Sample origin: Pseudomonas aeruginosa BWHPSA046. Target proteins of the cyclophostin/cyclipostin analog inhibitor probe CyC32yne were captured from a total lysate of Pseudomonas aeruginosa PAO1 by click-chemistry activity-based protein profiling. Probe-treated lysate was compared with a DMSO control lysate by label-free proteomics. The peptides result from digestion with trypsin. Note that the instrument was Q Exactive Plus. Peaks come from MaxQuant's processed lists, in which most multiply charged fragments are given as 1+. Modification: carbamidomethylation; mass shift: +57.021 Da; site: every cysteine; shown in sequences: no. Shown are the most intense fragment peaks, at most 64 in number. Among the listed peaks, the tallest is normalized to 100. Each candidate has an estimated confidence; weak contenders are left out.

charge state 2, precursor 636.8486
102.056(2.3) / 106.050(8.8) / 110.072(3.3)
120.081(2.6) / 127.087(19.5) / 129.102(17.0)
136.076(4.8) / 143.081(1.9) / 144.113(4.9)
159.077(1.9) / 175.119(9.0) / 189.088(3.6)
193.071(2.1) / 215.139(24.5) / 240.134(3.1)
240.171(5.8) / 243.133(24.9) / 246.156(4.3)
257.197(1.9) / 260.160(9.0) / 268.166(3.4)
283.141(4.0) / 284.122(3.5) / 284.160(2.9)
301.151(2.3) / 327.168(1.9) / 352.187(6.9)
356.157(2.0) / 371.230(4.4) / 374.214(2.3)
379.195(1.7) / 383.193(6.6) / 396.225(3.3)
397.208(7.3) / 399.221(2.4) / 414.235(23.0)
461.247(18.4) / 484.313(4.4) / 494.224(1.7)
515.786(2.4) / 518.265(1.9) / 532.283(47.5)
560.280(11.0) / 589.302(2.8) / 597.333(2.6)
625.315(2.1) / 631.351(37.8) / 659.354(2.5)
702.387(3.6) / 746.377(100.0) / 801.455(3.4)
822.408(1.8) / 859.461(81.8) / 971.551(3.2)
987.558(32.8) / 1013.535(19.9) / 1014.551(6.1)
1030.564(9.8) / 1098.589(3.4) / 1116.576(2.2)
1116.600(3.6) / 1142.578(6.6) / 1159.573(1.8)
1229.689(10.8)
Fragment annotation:
| m/z | ion |
|---|---|
| 175.119 | y1 |
| 246.156 | y2 |
| 374.214 | y3 |
| 461.247 | y4 |
| 532.283 | y5 |
| 631.351 | y6 |
| 746.377 | y7 |
| 859.461 | y8 |
| 1030.564 | y9 |
| 515.786 | y9²⁺ |
| 243.133 | b2 |
| 414.235 | b3 |
| 1013.535 | y9-NH3 |
| 1142.578 | y10-NH3 |
| 396.225 | b3-H2O |
| 397.208 | b3-NH3 |
| 625.315 | b5-NH3 |
| 215.139 | a2 |
| 159.077 | internal AS |
| 283.141 | internal EK[Carbamyl]-H2O |
| 301.151 | internal EK[Carbamyl] |
| 399.221 | internal LDVA |
| 102.056 | imm E |
Peptide call: IEK[Carbamyl]LDVASQAR (prob. 90%)
Modified residues: carbamylation on K3 | Precursor error: -0.6 ppm | Intensity explained: 66% | Protein match: ATP synthase subunit alpha (atpA, Q9HT18) | Location: 17-27 | Precursor neutral mass: 1271.683 Da